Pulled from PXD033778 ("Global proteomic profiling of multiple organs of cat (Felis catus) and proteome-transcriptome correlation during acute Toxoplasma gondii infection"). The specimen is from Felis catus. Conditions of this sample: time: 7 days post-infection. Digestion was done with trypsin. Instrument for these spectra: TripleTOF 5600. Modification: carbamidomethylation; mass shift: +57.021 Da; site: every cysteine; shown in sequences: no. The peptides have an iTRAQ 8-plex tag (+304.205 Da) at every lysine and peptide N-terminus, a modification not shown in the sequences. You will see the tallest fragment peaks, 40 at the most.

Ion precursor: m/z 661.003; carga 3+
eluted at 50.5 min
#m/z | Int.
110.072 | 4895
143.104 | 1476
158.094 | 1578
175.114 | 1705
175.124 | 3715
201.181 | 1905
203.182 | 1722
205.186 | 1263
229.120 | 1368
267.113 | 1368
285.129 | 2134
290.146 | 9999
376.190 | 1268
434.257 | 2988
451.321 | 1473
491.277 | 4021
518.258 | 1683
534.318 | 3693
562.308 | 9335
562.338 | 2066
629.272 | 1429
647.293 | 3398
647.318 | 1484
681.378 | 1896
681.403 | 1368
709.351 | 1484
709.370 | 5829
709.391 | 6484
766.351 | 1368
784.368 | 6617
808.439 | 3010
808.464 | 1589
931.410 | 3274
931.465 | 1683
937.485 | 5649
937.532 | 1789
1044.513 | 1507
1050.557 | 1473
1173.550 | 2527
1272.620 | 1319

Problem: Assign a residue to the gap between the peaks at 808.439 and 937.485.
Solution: The observed gap, 129.046, agrees with the residue mass of glutamate (E), 129.043.

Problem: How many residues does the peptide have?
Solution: Length: 14 residues.

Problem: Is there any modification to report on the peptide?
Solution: The answer is no.

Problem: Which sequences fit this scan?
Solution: EGAFVELFHEIDDR 0.99

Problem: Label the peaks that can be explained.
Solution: 290.146: y_2, 562.308: b_3, 784.368: y_6, 709.391: b_4, 937.485: b_6, 110.072: immonium H, 491.277: b_2, 534.318: a_3, 647.293: y_5, 931.410: y_7, 808.439: b_5, 434.257: b_1, 1173.550: y_9, 518.258: y_4, 158.094: y_1-17, 1044.513: y_8, 1050.557: b_7, 766.351: y_6-18, 1272.620: y_10

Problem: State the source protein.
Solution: ABC transporter domain-containing protein (ABCA1, A0ABI7WSP6), residues 1217 to 1230.